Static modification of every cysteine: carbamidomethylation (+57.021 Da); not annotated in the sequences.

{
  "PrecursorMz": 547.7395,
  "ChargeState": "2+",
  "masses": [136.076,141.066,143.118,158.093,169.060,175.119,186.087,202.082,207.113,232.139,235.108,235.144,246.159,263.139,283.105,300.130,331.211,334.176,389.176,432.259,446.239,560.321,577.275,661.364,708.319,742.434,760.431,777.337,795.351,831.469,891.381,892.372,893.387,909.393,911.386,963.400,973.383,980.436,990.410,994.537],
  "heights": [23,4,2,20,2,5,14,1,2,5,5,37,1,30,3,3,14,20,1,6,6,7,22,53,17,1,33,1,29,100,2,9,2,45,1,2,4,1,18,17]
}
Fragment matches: 175.119 y1 +R, 232.139 y2 +G, 331.211 y3 +V, 446.239 y4 +D, 577.275 y5 +M, 708.319 y6 +M, 795.351 y7 +S, 909.393 y8 +N, 980.436 y9 +A, 186.087 b2 +NA, 300.130 b3 +N, 777.337 y7-H2O, 389.176 y7-H2O 2+, 891.381 y8-H2O, 892.372 y8-NH3, 963.400 y9-NH3, 169.060 b2-NH3, 283.105 b3-NH3, 158.093 a2
Top candidate: NANSMMDVGR
Chance of being right: 0.99
Also possible: none found
Modifications: none
Molecular formula: C41H71N15O16S2
Calculated mass: 1093.4645 Da
Precursor error: -0.0 ppm
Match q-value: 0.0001
Protein match: Triple functional domain protein isoform X1 (LOC113504138, A0A7E5WN24)
Organism: Trichoplusia ni
Stretches of unproven order: none

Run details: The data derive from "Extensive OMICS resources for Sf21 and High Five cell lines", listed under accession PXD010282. Species listed for the study: Spodoptera frugiperda and Trichoplusia ni. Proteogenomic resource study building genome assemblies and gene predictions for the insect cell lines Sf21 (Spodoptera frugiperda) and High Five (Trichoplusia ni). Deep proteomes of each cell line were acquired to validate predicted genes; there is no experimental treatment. Recorded for this sample: strain: High Five; material: cells; extract: tryptic peptides, high pH reversed-phase prefractionated; method: MaxQuant Andromeda peak list, HCD FTMS. Peptides were produced with trypsin as the protease. Peaks come from MaxQuant's processed lists, in which most multiply charged fragments are given as 1+.